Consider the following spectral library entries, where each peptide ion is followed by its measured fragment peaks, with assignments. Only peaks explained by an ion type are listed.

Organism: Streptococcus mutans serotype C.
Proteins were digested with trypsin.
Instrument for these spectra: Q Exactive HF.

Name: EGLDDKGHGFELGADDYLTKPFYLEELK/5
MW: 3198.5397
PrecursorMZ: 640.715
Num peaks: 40
230.150 22 internal TK
244.093 12 internal GAD
245.129 12 internal PF
251.103 11 internal DY-CO
260.196 14 y2+
279.097 6 internal DY
282.145 7 b3-H2O+
359.120 6 internal GADD
371.231 6 y3-H2O+
372.177 5 internal LEE
389.239 5 y3+
397.174 6 b4-H2O+
408.191 8 internal PFY
518.281 16 y4+
519.786 8 y8++
521.279 5 internal PFYL
583.832 11 y9++
584.754 8 b11-NH3++
593.262 10 b11++
631.368 14 y5+
634.351 8 y10++
669.306 10 b13-H2O++
678.316 9 b13++
690.896 21 y11++
762.343 5 b15-H2O++
771.346 8 b15++
779.358 12 internal PFYLEE
794.432 11 y6+
819.859 8 b16-H2O++
820.348 6 b16-NH3++
828.860 15 b16++
852.384 5 b8+
941.486 10 y7+
942.478 5 y16-H2O++
1020.528 4 y8-H2O+
1038.550 100 y8+
1056.479 6 b10+
1166.660 6 y9+
1185.522 4 b11+
1267.688 6 y10+
Conf.: 99%

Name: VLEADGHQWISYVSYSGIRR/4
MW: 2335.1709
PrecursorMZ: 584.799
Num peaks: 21
175.119 31 y1+
185.165 100 a2+
187.107 9 internal VS
195.088 8 internal GH
213.160 25 b2+
215.139 19 internal LE-CO
223.108 12 internal SY-CO
243.134 12 internal LE
251.102 7 internal SY
310.112 6 internal DGH
419.728 6 y7++
469.264 11 y8++
594.313 36 y10++
650.853 32 y11++
734.380 7 y6-NH3+
743.888 49 y12++
799.410 17 y13-NH3++
807.918 73 y13++
821.430 23 y7-NH3+
904.961 11 y15++
997.984 8 y17++
Conf.: 99%